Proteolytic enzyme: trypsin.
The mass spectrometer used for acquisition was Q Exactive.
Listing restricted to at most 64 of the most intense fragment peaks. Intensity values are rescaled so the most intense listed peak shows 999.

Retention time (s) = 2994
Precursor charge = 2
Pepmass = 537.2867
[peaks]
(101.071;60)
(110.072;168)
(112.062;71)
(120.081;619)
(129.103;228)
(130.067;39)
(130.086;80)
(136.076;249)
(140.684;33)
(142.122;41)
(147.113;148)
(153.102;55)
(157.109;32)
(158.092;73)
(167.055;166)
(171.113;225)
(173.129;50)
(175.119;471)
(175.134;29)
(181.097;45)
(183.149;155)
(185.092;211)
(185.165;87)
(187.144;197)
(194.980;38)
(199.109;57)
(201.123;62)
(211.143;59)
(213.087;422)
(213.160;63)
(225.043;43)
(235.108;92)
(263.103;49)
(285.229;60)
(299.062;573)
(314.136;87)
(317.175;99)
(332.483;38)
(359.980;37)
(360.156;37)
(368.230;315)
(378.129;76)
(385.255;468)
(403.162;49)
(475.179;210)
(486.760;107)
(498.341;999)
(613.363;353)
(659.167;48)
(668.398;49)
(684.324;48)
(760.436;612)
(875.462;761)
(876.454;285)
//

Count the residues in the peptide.
Peptide length = 9 residues.

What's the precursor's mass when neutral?
Taking the proton mass 1.00728 off the m/z and then multiplying by 2 gives 1072.559 Da.

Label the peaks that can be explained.
y1 = 175.119; y3 = 385.255; y4 = 498.341; y5 = 613.363; y6 = 760.436; y7 = 875.462; y8^2 = 486.760; b2 = 199.109; b3 = 314.136; y1-H2O = 157.109; y1-NH3 = 158.092; y3-NH3 = 368.230; b2-H2O = 181.097; a2 = 171.113; IP-CO internal = 183.149; PD-CO internal = 185.092; IP internal = 211.143; PD internal = 213.087; DF-CO internal = 235.108; DF internal = 263.103; PDF internal = 360.156; DFD internal = 378.129; PDFD internal = 475.179; F immonium = 120.081

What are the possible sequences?
TPDFDIPLR
Estimated probability: 0.99

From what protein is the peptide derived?
Ferrous iron transport protein B (feoB, S5ZS37, Treponema pedis), residues 198 to 206.

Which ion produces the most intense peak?
The peak at m/z 498.341 is y4: the last 4 residues (IPLR), charge 1+.

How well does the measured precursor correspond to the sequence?
From the calculated m/z, 537.2849, an error of +3.3 ppm follows.

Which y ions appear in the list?
y1, y3, y4, y5, y6, y7 and y8.